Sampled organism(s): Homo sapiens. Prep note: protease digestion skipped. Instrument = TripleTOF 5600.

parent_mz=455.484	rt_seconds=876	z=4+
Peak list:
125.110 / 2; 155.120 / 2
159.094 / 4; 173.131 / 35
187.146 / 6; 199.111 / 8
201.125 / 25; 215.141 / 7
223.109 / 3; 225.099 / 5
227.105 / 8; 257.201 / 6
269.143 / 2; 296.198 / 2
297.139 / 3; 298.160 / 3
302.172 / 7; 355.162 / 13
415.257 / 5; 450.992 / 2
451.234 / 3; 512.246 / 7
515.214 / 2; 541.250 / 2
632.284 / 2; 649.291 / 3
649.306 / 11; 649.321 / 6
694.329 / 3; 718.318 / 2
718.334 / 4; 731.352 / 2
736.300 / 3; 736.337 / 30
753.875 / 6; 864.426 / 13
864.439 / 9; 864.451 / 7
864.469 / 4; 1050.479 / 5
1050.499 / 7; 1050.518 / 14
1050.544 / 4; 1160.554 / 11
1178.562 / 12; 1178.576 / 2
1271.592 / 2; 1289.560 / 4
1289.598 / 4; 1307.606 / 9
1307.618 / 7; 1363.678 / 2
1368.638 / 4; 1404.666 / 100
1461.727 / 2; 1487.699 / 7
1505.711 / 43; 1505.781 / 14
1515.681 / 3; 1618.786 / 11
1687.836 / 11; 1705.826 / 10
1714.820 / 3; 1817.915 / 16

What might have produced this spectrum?
LSLTPEQWKSHRSYS [almost certain]

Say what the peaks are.
1404.666 is y11, 1505.711 is y12, 173.131 is a2, 736.337 is y6, 201.125 is b2, 1050.518 is y8, 864.426 is y7, 355.162 is internal PEQ, 649.306 is y5, 1687.836 is y14-H2O, 1160.554 is y9-H2O, 1618.786 is y13, 1705.826 is y14, 199.111 is internal TP, 227.105 is internal PE, 215.141 is internal LT, 512.246 is y4, 1307.618 is y10, 302.172 is internal SLT, 1487.699 is y12-H2O, 187.146 is internal LT-CO, 225.099 is internal SH, 415.257 is b4, 718.334 is y6-H2O, 159.094 is immonium W, 1289.598 is y10-H2O, 451.234 is precursor-NH3++++, 694.329 is y11-NH3++, 296.198 is b3-H2O, 1178.576 is y9, 450.992 is precursor-H2O++++, 632.284 is y5-NH3